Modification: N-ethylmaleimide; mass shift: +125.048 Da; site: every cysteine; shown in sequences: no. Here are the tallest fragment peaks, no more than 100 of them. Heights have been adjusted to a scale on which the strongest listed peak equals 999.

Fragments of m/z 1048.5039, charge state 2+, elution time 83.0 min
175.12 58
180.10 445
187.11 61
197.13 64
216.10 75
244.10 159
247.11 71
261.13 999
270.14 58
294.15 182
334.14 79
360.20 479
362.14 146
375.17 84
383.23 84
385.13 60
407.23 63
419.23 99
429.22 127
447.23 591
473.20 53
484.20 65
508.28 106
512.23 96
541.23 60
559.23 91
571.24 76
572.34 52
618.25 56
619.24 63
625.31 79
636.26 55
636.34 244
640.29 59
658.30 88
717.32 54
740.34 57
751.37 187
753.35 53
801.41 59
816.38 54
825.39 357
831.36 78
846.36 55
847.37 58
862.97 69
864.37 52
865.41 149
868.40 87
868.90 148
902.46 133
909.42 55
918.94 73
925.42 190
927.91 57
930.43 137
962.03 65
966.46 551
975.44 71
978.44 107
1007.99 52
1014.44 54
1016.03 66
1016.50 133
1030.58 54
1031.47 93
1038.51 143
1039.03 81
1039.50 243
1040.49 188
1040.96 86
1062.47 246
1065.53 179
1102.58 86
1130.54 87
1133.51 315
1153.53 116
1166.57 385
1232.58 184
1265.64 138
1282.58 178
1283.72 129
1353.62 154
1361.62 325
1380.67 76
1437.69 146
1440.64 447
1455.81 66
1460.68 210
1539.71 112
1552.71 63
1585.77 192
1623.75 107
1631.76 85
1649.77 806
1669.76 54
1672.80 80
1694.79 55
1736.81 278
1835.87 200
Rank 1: IM(ox)VSPDGDVTVTNDGATIM(ox)K
Posterior probability: 99%
PTMs: oxidation on M2 and oxidation on M19
Theoretical neutral mass: 2094.9813 Da
Precursor error: +5.7 ppm
Intensity explained: 56%
Cleavages seen: 16 of 19
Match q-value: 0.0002
Neutral mass: 2094.993 Da
Fragment matches:
y2+: 294.15
y3+: 407.23
y4+: 508.28
y6+: 636.34
y7+: 751.37
y8+: 865.41
y9+: 966.46
y10+: 1065.53
y11+: 1166.57
y12+: 1265.64
y13+: 1380.67
y14+: 1437.69
y15+: 1552.71
y16+: 1649.77
y16++: 825.39
y17+: 1736.81
y17++: 868.90
y18+: 1835.87
b2+: 261.13
b3+: 360.20
b4+: 447.23
b8+: 831.36
b9+: 930.43
b10+: 1031.47
b11+: 1130.54
y6-CH4SO+: 572.34
y8-CH4SO+: 801.41
y9-CH4SO+: 902.46
y11-CH4SO+: 1102.58
y16-CH4SO+: 1585.77
y16-H2O+: 1631.76
y16-H2O++: 816.38
y17-CH4SO+: 1672.80
b2-CH4SO+: 197.13
b4-CH4SO+: 383.23
b4-H2O+: 429.22
a4+: 419.23
precursor-CH4SO++: 1016.50
internal VS: 187.11
internal TN: 216.10
internal M(ox)V: 247.11
internal M(ox)VS: 334.14
internal PDGD: 385.13
internal PDGDV: 484.20

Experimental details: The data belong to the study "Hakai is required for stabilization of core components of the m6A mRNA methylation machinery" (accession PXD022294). Sample origin: Drosophila melanogaster. The study asks how the E3 ubiquitin ligase Hakai contributes to the m6A mRNA methyltransferase complex in Drosophila S2R+ cells. Proteome analyses compared Hakai-depleted cells with lacZ dsRNA control cells using SILAC forward and reverse label swaps, and label-free proteomes were acquired for control knockdowns. The sample: strain: S2R+; material: cells; silac mix: Hakai knockdown (heavy) vs lacZ control knockdown (light), forward. Protein digestion was performed with trypsin. These are HCD spectra acquired on Q Exactive Plus.